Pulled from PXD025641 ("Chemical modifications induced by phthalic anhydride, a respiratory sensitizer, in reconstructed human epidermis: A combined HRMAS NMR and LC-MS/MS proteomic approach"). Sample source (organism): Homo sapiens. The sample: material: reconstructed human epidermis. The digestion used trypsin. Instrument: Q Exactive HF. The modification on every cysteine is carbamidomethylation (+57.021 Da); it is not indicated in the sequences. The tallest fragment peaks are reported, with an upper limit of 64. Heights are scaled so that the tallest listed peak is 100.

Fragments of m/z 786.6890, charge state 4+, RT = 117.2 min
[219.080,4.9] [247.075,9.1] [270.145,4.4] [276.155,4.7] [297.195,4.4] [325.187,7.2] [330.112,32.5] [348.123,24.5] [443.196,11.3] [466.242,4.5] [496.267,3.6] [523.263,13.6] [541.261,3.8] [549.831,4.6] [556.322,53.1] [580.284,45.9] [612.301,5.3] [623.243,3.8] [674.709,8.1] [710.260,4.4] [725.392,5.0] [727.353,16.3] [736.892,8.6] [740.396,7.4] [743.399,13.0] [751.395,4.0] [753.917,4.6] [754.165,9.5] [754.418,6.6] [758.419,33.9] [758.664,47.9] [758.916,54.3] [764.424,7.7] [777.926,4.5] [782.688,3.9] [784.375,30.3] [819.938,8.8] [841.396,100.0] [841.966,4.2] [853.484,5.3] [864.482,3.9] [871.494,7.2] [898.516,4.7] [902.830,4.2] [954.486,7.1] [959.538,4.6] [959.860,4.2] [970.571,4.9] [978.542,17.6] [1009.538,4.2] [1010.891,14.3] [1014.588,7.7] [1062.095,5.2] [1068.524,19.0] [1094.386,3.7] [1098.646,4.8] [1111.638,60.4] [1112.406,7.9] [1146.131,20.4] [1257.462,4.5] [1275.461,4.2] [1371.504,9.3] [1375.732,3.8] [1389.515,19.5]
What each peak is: y2 +EK at 276.155 | y6 at 743.399 | y7 +K at 871.494 | y8 +V at 970.571 | y9 +K at 1098.646 | y9++ at 549.831 | y13++ at 777.926 | y14++ +Q at 841.966 | y15++ +I at 898.516 | y17+++ +PE at 674.709 | y18++ +T at 1062.095 | y20++ +PA at 1146.131 | y20+++ at 764.424 | y24+++ at 902.830 | y26+++ +GL at 959.538 | y27+++ +G at 978.542 | y28+++ +P at 1010.891 | b4 at 325.187 | b8 at 725.392 | b9 +K at 853.484 | b22+++ at 758.419 | a4 at 297.195 | int. PAT at 270.145 | int. PGGLSE at 541.261
ID: IPGGLSEAKPATPEIQEIVDKVKPQLEEK (prob. 0.99)
PTMs: none
Formula: C140H235N35O46
Theoretical neutral mass: 3142.7125 Da
Error: +4.6 ppm
Matched intensity: 23%
Taxon: Homo sapiens
Observed mass: 3142.727 Da
Residues whose order the peaks leave open: S6-A8, P10-A11, P13-E14, E17-D20, P24-E27, E28-K29